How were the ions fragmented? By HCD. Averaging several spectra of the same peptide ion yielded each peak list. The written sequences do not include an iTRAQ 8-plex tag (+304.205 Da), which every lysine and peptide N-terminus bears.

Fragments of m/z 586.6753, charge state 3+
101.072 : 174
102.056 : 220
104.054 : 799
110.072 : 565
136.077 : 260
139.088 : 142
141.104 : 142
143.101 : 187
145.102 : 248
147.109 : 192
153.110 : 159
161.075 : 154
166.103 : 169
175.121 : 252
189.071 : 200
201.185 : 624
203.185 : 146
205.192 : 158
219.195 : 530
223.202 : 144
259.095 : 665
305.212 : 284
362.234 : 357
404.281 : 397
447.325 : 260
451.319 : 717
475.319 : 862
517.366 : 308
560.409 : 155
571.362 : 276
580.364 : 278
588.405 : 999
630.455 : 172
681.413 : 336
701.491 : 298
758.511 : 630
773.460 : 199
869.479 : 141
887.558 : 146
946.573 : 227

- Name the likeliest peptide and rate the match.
  GLLIGMGMTEK, 0.99

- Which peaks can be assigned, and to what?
  imm. E = 102.06 | imm. M = 104.05 | int(GM-CO) = 161.08 | int(GM) = 189.07 | whole tag = 305.21 | b1 = 362.23 | a2 = 447.33 | y1 = 451.32 | b2 = 475.32 | a3 = 560.41 | y2 = 580.36 | b3 = 588.41 | y3 = 681.41 | b4 = 701.49 | b5 = 758.51 | y5 = 869.48 | b7 = 946.57